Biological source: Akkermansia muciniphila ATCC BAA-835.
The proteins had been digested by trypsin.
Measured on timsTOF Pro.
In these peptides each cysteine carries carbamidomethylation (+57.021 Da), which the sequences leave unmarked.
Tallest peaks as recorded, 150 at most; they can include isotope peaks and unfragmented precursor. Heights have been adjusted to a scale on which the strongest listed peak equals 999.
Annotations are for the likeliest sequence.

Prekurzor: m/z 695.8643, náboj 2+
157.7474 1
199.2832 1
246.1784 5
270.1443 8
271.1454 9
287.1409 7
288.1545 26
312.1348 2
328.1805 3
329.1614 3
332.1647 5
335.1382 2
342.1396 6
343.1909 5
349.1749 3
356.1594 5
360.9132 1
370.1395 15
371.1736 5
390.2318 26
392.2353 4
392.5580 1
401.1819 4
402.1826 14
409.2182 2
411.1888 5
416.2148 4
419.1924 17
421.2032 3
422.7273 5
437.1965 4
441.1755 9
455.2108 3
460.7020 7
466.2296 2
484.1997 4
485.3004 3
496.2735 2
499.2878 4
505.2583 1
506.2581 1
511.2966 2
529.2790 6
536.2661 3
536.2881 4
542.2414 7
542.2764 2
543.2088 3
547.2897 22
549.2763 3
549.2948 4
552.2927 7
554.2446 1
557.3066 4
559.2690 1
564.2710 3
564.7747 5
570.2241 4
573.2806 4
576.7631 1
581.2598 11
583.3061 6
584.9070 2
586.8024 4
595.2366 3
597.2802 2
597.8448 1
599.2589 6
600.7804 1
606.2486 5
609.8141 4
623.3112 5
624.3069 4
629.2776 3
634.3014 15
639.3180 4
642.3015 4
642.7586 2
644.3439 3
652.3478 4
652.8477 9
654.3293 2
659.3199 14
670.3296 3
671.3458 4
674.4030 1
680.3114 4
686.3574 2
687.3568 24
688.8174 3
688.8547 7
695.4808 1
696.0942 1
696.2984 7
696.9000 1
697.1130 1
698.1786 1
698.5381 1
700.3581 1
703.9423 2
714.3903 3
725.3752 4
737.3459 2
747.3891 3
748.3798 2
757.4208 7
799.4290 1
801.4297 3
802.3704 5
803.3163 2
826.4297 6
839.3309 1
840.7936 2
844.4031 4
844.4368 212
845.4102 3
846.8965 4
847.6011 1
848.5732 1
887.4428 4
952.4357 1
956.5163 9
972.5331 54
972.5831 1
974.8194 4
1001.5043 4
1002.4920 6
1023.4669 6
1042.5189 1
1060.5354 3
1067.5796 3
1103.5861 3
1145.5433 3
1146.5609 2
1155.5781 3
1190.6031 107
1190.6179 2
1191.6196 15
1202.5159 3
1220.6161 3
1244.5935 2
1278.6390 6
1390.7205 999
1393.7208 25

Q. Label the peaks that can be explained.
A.
ion	m/z
y2 +VK	246.18
y4 +SG	390.23
y5 +D	505.26
y6 +E	634.30
y7 +I	747.39
y8 +P	844.44
y8++	422.73
y9 +K	972.53
y10++ +M	552.29
y11 +S	1190.60
y12++ +I	652.35
b3 +SIS	288.15
b4 +M	419.19
b5 +K	547.29
b6 +P	644.34
b7 +I	757.42
b11	1145.54
b11++	573.28
y8-H2O	826.43
y11-H2O++	586.80
b3-H2O	270.14
b4-H2O	401.18
b5-H2O	529.28
b11-H2O++	564.27
p-NH3++	687.36
p	1390.72
internal-ISM	332.16
internal-PIED	455.21
internal-PIEDS	542.24

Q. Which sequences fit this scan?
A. SISMKPIEDSGVK
ID confidence: 99%

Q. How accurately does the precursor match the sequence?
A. The m/z calculates to 695.8660, so the error is -2.4 ppm.

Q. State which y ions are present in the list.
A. y2, y4, y5, y6, y7, y8, y9, y10, y11 and y12.

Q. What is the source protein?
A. Diadenylate cyclase (dacA, B2UNC7), residues 163 to 175.